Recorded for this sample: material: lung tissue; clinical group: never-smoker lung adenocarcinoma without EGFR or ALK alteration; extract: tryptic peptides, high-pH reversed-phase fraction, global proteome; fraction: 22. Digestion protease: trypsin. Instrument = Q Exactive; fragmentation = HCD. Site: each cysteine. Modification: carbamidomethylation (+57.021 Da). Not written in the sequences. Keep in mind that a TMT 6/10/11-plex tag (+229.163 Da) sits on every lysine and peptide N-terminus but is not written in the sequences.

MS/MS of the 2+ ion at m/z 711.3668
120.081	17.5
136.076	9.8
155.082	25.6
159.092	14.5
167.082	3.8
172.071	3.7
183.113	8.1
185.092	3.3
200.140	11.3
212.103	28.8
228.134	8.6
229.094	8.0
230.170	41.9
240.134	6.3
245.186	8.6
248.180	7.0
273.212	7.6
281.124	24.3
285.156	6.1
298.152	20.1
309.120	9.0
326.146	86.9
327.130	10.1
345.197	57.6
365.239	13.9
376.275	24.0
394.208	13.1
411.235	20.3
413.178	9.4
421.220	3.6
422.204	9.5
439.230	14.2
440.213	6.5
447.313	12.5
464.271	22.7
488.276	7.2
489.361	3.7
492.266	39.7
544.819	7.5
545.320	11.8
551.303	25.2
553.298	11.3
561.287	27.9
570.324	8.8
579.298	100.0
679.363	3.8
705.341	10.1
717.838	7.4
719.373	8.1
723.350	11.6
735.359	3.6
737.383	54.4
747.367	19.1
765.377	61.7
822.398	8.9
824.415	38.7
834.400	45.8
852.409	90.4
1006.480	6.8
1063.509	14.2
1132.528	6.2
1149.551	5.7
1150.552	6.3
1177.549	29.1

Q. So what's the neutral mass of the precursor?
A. The neutral mass is 1420.719 Da, from (m/z − 1.00728) × 2.

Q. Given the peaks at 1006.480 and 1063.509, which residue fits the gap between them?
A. The gap comes to 57.029. The residue that fits is glycine (G), residue mass 57.021.

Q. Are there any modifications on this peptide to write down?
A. No, none.

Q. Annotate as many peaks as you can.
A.
y2: 245.19
y6: 570.32
b1: 345.20
b2: 492.27
b3: 579.30
b4: 765.38
b5: 852.41
b7: 1006.48
b8: 1063.51
b9: 1177.55
y6-NH3: 553.30
b3-H2O: 561.29
b4-H2O: 747.37
b5-H2O: 834.40
a2: 464.27
a3: 551.30
a4: 737.38
a5: 824.42
a9: 1149.55
internal-PG: 155.08
internal-SP-H2O: 167.08
internal-GN: 172.07
internal-SP: 185.09
internal-NI-CO: 200.14
internal-PGG: 212.10
internal-NI: 228.13
internal-GGN: 229.09
internal-GNI: 285.16
internal-PGGN: 326.15
internal-PGGNI: 439.23
F immonium: 120.08
W immonium: 159.09
tag ion: 230.17
a9 isotope: 1150.55

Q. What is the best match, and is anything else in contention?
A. DFSWSPGGNII
Confidence in the match: very high, 99%

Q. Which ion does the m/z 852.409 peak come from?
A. m/z 852.409 represents b5, namely the first 5 residues (DFSWS), charge 1+.

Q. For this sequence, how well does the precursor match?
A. The deviation from the calculated m/z of 711.3668 is +0.1 ppm.

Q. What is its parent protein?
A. Eukaryotic translation initiation factor 3 subunit B (EIF3B, P55884), residues 469 to 479.